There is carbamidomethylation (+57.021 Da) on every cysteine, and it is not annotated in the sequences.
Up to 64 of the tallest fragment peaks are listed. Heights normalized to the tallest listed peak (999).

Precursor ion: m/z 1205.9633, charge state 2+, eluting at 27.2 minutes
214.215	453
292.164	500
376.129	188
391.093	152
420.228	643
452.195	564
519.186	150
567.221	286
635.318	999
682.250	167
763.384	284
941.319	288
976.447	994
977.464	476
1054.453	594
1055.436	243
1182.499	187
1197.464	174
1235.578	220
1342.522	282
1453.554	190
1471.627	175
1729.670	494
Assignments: 420.228: y3; 635.318: y5; 763.384: y6; 1054.453: y8; 1182.499: y9; 1342.522: y10; 1729.670: y14; 292.164: b2; 452.195: b3; 567.221: b4; 682.250: b5; 941.319: b8; 1453.554: y11-NH3; 1197.464: precursor-NH3++; 376.129: int. SQC; 391.093: int. CDD; 519.186: int. KCDD
Assignment: YKCDDGSDQCQCMQSQCIK
Probability correct: 99%
Mass error: +0.2 ppm
Explained intensity: 71%
Cleavages seen: 11 of 18
Protein: Alpha-macroglobulin receptor-binding domain-containing protein (DPMN_187016, A0A9D4DN83)
Taxon: Dreissena polymorpha
Observed mass: 2409.912 Da

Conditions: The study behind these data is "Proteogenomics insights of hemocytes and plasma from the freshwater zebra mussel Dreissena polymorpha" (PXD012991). The sample analysed here came from Dreissena polymorpha. Proteogenomic study of zebra mussel hemolymph combining RNA-seq-derived protein databases with shotgun proteomics to discover immune proteins in hemocytes and plasma. Four hemolymph-derived protein samples were analysed. The protein sample was treated with trypsin for digestion. Mass spectrometer: Q Exactive.